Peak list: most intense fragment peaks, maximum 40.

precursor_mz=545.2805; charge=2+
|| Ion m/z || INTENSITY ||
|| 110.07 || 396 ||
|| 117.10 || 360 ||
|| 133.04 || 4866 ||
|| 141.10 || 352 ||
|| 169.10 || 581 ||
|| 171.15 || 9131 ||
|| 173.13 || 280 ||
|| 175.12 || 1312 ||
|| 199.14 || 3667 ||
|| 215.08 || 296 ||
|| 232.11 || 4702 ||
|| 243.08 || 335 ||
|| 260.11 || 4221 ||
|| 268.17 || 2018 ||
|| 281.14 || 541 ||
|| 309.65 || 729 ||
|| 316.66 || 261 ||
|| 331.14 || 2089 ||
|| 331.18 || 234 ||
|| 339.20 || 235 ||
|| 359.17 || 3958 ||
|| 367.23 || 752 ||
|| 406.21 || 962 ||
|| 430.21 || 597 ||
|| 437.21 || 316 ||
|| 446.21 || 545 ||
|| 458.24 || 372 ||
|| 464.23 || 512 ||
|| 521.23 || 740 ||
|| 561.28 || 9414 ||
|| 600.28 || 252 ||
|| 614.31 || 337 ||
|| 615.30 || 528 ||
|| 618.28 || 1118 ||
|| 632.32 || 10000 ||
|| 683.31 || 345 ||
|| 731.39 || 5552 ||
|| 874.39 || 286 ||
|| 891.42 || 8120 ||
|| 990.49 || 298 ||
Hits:
  VVC[Carbamidomethyl]VAPGTMR: 0.99
Modified residues: carbamidomethylation on C3 | Chemical formula: C45H80N14O13S2 | Theoretical neutral mass: 1088.5471 Da | Precursor error: -0.6 ppm | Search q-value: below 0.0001 | Protein match: 3-hydroxyacyl-CoA dehydrogenase type II (Short-chain type dehydrogenase/reductase) (FRAAL3518, Q0RJZ9) | Protein's organism: Frankia alni | Observed mass: 1088.546 Da | Order not shown by the fragments: G7-M9
Interpreted peaks: {"y1": 175.12, "y4": 464.23, "y5": 561.28, "y5^2": 281.14, "y6": 632.32, "y6^2": 316.66, "y7": 731.39, "y8": 891.42, "y8^2": 446.21, "y9": 990.49, "b2": 199.14, "b3": 359.17, "b4": 458.24, "y6-18": 614.31, "y6-17": 615.30, "y8-17": 874.39, "y8-18^2": 437.21, "a2": 171.15, "a3": 331.18, "int. AP-28": 141.10, "int. AP": 169.10, "int. VC[Carbamidomethyl]-28": 232.11, "int. VC[Carbamidomethyl]": 260.11, "int. VAP": 268.17, "int. C[Carbamidomethyl]VA": 331.14, "immonium C(cam)": 133.04}
Looks chimeric with: TVHDFTVDTPDGSSR (3+), giving y4 406.21, y5 521.23, b5 600.28, y6 618.28

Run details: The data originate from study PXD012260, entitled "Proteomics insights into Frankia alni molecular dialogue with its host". The sample is from Frankia alni ACN14a. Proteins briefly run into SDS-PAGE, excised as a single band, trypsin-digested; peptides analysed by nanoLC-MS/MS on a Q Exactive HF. Experimental condition: strain: ACN14a. The protease used was trypsin.